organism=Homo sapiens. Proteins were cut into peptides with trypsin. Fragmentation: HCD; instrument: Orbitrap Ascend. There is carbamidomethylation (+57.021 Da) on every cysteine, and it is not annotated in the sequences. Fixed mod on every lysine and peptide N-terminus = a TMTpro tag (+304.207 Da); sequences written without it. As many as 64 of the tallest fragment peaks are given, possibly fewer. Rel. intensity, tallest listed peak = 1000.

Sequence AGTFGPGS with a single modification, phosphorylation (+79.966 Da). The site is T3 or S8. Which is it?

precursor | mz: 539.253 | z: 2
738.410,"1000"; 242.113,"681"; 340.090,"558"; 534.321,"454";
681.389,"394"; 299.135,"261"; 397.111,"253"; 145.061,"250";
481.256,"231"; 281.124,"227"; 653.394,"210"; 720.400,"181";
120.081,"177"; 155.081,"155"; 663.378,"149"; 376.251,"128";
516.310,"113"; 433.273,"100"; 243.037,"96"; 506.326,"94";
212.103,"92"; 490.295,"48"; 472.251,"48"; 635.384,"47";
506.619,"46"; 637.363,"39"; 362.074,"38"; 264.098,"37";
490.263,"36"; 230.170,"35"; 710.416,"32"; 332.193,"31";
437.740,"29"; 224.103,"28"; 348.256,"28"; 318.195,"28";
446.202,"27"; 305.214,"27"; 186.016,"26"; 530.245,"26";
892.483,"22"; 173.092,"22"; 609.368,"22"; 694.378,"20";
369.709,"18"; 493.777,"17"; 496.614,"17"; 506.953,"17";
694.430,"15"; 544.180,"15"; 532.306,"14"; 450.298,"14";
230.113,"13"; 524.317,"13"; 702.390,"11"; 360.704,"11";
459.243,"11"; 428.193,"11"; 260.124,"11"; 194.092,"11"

Result: site S8, AGTFGPGS(+79.97). Compatible with y3 at 340.090, b3 at 534.321 and b5 at 738.410: S8. Not compatible: T3.

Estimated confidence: very high, 99%
Explained peaks:
120.081,immonium F
145.061,y2-H3PO4
155.081,int(GP)
186.016,y1
212.103,int(GPG)
242.113,y3-H3PO4
243.037,y2
299.135,y4-H3PO4
305.214,intact tag
340.090,y3
348.256,a1
376.251,b1
397.111,y4
433.273,b2
446.202,y5-H3PO4
490.263,precursor-H3PO4(2+)
506.326,a3
516.310,b3-H2O
530.245,precursor-H2O(2+)
534.321,b3
544.180,y5
653.394,a4
663.378,b4-H2O
681.389,b4
710.416,a5
720.400,b5-H2O
738.410,b5
892.483,b7